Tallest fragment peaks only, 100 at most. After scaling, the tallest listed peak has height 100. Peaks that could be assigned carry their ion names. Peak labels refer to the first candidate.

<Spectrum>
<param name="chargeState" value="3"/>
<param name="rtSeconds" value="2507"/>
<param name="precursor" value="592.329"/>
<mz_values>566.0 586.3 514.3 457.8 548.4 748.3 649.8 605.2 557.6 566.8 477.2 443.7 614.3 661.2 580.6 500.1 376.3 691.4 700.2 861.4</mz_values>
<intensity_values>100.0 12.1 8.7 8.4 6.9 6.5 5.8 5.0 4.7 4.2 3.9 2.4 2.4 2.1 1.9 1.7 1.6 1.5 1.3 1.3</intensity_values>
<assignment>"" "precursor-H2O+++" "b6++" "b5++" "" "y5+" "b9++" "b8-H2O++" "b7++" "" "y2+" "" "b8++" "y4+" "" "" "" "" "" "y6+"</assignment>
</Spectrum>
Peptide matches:
* (tmt)-C(cam)IC(cam)NHLSLATK(tmt) | 99%
PTMs: a TMT 6/10/11-plex tag on the N-terminus, carbamidomethylation on C1, carbamidomethylation on C3 and a TMT 6/10/11-plex tag on K11 | Monoisotopic mass: 1773.9635 Da | Explained intensity: 33% | Bond coverage: 5 of 10 | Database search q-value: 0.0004 | Species: Mus musculus

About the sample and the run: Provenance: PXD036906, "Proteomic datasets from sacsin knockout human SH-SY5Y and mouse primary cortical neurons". The sample under study is from Mus musculus. Digestion protease: trypsin. Acquired with CID fragmentation. MS2 resolution: low (0.5 m/z tolerance).